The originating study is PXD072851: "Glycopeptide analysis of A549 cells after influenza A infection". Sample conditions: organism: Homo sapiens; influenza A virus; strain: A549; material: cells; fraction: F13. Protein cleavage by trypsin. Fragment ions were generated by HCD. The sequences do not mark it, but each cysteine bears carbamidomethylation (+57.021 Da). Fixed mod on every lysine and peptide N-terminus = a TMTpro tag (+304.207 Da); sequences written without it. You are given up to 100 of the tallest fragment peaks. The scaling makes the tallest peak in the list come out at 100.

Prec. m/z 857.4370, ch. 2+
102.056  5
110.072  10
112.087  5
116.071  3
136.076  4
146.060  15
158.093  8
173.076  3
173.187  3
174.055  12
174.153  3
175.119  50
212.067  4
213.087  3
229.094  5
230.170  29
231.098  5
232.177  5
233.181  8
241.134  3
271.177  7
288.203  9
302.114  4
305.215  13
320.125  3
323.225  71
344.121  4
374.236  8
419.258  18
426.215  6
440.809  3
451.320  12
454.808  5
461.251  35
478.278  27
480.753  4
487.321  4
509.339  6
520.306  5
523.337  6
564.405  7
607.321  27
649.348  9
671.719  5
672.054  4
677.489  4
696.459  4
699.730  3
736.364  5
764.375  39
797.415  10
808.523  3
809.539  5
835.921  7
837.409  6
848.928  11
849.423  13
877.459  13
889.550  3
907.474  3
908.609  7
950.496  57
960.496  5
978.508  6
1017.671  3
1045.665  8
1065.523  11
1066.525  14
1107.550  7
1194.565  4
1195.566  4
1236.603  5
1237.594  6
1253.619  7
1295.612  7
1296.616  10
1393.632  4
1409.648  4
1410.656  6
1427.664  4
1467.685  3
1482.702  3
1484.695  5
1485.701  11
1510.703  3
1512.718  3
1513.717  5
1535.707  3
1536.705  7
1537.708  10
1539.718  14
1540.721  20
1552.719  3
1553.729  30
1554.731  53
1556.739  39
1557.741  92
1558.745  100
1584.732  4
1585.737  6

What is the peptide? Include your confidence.
NTEDLTEEW(kyn)LR (prob. 90%)

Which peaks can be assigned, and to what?
175.119 y1 | 288.203 y2 | 478.278 y3 | 607.321 y4 | 736.364 y5 | 837.409 y6 | 950.496 y7 | 1065.523 y8 | 1194.565 y9 | 1295.612 y10 | 419.258 b1 | 520.306 b2 | 649.348 b3 | 764.375 b4 | 877.459 b5 | 978.508 b6 | 1107.550 b7 | 1236.603 b8 | 158.093 y1-NH3 | 271.177 y2-NH3 | 461.251 y3-NH3 | 960.496 b6-H2O | 1409.648 b9-NH3 | 848.928 precursor-NH3++ | 102.056 Imm-E | 112.087 Imm-R-NH3 | 305.215 intact tag | 849.423 precursor-NH3++ M+1 | 1066.525 y8 M+1 | 1195.566 y9 M+1 | 1296.616 y10 M+1 | 1410.656 b9-NH3 M+1